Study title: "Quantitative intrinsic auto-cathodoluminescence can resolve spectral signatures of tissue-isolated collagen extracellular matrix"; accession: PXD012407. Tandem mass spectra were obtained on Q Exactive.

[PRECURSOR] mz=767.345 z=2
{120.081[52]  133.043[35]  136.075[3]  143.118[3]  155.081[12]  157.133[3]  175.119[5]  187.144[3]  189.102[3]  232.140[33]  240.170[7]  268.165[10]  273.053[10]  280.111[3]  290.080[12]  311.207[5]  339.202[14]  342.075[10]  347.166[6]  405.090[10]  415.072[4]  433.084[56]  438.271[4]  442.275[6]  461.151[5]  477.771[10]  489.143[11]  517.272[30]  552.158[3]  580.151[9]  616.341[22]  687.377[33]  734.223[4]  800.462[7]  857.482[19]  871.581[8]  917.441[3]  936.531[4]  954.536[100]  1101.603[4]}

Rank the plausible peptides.
[Ammonia-loss]-C[Carbamidomethyl]EC[Carbamidomethyl]FPGLAVGLDGR
Estimated probability: 99%
Other possibilities: none found

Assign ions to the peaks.
y1 +R: 175.119
y2 +G: 232.140
y3 +D: 347.166
y5 +GL: 517.272
y6 +V: 616.341
y7 +A: 687.377
y8 +L: 800.462
y9 +G: 857.482
y10 +P: 954.536
y10++: 477.771
y11 +F: 1101.603
b2 +[Ammonia-loss]-C[Carbamidomethyl]E: 273.053
b3 +C[Carbamidomethyl]: 433.084
b4 +F: 580.151
b6 +PG: 734.223
y10-H2O: 936.531
b3-H2O: 415.072
a3: 405.090
a4: 552.158
int. PG: 155.081
int. PGL: 268.165
int. EC[Carbamidomethyl]: 290.080
int. PGLA: 339.202
int. PGLAV: 438.271
immonium F: 120.081
immonium C(cam): 133.043